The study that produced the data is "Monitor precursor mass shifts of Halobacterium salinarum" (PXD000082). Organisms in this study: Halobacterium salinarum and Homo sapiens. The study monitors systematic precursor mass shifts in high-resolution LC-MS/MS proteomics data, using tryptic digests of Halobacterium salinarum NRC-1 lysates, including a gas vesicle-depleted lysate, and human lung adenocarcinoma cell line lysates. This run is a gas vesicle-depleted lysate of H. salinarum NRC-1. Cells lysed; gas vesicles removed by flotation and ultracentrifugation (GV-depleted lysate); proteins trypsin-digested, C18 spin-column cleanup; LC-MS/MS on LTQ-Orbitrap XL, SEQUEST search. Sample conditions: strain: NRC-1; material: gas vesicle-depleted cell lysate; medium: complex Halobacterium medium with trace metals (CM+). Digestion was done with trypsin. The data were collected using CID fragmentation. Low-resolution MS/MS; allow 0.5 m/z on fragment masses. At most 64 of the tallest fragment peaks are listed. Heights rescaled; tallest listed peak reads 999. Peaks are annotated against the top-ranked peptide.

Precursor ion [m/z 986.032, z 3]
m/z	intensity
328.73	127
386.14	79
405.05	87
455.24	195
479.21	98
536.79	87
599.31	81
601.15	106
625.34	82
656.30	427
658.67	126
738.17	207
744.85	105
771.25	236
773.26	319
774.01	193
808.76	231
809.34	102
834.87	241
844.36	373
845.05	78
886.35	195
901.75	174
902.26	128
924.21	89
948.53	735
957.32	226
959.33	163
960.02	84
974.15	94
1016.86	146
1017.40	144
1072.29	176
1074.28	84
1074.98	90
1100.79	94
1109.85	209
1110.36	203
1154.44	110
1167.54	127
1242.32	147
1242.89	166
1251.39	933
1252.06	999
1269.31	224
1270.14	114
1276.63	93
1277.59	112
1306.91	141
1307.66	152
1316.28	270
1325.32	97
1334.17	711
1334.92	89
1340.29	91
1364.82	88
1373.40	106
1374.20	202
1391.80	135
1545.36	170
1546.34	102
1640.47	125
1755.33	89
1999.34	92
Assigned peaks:
- 328.73: y6²⁺
- 386.14: y7²⁺
- 405.05: y3
- 455.24: b4
- 479.21: y9²⁺
- 536.79: y10²⁺
- 599.31: y5
- 601.15: y11²⁺
- 656.30: y6
- 658.67: y12²⁺
- 738.17: b7
- 744.85: y14²⁺
- 771.25: y7
- 773.26: y15²⁺
- 808.76: y16²⁺
- 809.34: b8
- 834.87: y25³⁺
- 844.36: y17²⁺
- 886.35: y8
- 901.75: y18²⁺
- 924.21: b9
- 948.53: y28³⁺
- 957.32: y9
- 959.33: y19²⁺
- 1016.86: y20²⁺
- 1072.29: y10
- 1074.28: y21²⁺
- 1100.79: y22-H2O²⁺
- 1109.85: y22²⁺
- 1154.44: b11
- 1167.54: y23²⁺
- 1242.32: y25-H2O²⁺
- 1251.39: y25²⁺
- 1269.31: b12
- 1270.14: b12 M+1
- 1276.63: b26²⁺
- 1306.91: y26-H2O²⁺
- 1316.28: y12 or y26²⁺
- 1334.17: b27²⁺
- 1340.29: b13
- 1373.40: y27²⁺
- 1391.80: b28²⁺
- 1545.36: y15
- 1546.34: y15 M+1
- 1640.47: b17
Peptide call: LPDEPADADDDDAAGGDDEDADDGGHDDR
Confidence: 0.99
Calculated mass: 2955.0670 Da
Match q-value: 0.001
Taxon: Halobacterium salinarum
Measured neutral mass: 2955.074 Da
Residues whose order the peaks leave open: D3-E4, P5-A6, G16-D17, G25-H26